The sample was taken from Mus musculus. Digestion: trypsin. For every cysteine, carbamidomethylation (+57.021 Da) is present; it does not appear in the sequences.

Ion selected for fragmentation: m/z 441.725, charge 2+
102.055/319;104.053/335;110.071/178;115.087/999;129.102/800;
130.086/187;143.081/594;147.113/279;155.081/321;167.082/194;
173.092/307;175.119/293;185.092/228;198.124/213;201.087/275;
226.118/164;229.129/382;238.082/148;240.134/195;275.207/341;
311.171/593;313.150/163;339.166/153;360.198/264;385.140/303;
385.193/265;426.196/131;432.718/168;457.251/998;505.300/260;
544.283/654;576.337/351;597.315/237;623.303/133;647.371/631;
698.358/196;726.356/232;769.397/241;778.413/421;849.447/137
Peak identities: 544.28 is y5, 311.17 is a4, 175.12 is y1, 769.40 is y8, 185.09 is b2, 698.36 is y7, 167.08 is b2-H2O, 432.72 is precursor-H2O++, 339.17 is b4
Peptide candidates: {"(ac)-AAPGNSAPR": "95%"}
Modifications: acetylation on the N-terminus
Molecular formula: C36H59N13O13
Theoretical neutral mass: 881.4355 Da
Explained intensity: 20%
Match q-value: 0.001
Protein: SCAN domain-containing protein 1 (Gm35953, A0ABA7IXG3)
Position in protein: 2-10
Taxon: Mus musculus
Measured neutral mass: 881.435 Da
Stretches of unproven order: P3-G4, N5-P8